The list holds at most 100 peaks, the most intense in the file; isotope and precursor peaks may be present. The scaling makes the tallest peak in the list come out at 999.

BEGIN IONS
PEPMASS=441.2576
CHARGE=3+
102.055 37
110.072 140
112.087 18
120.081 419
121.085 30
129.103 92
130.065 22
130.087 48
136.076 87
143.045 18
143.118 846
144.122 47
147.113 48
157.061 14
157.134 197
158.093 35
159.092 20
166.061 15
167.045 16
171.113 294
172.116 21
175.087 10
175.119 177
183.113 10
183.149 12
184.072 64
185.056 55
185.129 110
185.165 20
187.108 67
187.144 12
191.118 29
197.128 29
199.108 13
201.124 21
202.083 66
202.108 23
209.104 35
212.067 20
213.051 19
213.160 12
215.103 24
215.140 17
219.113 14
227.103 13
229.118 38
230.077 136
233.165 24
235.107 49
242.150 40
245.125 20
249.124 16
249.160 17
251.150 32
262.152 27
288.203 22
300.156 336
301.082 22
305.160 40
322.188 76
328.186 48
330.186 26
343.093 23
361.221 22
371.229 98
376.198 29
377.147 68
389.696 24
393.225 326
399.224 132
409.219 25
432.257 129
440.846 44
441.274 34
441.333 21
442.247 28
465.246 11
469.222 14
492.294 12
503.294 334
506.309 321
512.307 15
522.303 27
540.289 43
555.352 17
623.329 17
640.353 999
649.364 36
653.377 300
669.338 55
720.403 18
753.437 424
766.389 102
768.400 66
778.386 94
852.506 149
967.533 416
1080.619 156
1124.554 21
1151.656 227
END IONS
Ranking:
1) AVALDVIHAAVSR	0.99
Monoisotopic mass: 1320.7514 Da
Share of listed intensity explained: 66%
Backbone bonds with an ion: 11 of 12
From protein: Protein kinase domain-containing protein (Tb10.70.6740, Q38CA8)
Measured neutral mass: 1320.751 Da
Peaks accounted for: 110.072 H immonium; 112.087 R-NH3 immonium; 143.118 a(2)+; 144.122 a(2)+ isotope; 157.134 internal-AL-CO; 158.093 y(1)-NH3+; 171.113 b(2)+; 172.116 b(2)+ isotope; 175.119 y(1)+; 185.129 internal-AL; 185.165 internal-VI-CO; 187.108 internal-VS; 201.124 internal-LD-CO; 209.104 internal-HA; 213.160 internal-VI; 215.103 internal-DV; 229.118 internal-LD; 242.150 b(3)+; 245.125 y(2)-NH3+; 251.150 internal-IH; 262.152 y(2)+; 300.156 internal-ALD; 322.188 internal-IHA; 328.186 internal-LDV; 361.221 y(3)+; 393.225 internal-IHAA; 399.224 internal-VALD; 432.257 y(4)+; 441.274 internal-LDVI; 465.246 internal-DVIH; 503.294 y(5)+; 623.329 y(6)-NH3+; 640.353 y(6)+; 753.437 y(7)+; 852.506 y(8)+; 967.533 y(9)+; 1080.619 y(10)+; 1151.656 y(11)+

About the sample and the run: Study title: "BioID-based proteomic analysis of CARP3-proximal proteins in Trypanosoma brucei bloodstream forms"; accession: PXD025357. Taxonomy: Trypanosoma brucei. Experimental condition: material: cells; time: bloodstream form. Digestion was done with trypsin. The instrument was Q Exactive. Where isotope peaks gave a fragment's charge, it was converted to its singly charged m/z.